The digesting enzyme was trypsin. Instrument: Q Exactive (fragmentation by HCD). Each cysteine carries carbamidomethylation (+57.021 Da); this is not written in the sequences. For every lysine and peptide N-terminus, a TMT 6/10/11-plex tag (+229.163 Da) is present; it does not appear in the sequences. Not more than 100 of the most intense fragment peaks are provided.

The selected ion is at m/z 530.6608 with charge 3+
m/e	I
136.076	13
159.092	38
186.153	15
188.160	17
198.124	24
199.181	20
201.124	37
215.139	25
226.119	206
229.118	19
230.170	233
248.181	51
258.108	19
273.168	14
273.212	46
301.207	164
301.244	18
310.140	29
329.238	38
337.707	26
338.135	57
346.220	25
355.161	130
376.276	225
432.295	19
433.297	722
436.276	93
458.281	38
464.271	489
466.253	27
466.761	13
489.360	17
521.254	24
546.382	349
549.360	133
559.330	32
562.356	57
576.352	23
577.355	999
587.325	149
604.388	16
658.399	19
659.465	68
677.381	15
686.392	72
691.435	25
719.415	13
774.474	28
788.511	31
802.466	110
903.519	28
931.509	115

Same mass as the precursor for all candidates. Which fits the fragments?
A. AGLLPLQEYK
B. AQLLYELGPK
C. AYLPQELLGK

(C)

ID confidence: firm, 99%
Fragment assignments: 136.076: imm(Y), 198.124: internal-PQ-CO, 226.119: internal-PQ, 230.170: tag ion, 258.108: internal-QE, 273.212: a1, 301.207: b1, 355.161: internal-PQE, 376.276: y1, 433.297: y2, 436.276: a2, 464.271: b2, 546.382: y3, 549.360: a3, 577.355: b3, 659.465: y4, 774.474: a5, 788.511: y5, 802.466: b5, 903.519: a6, 931.509: b6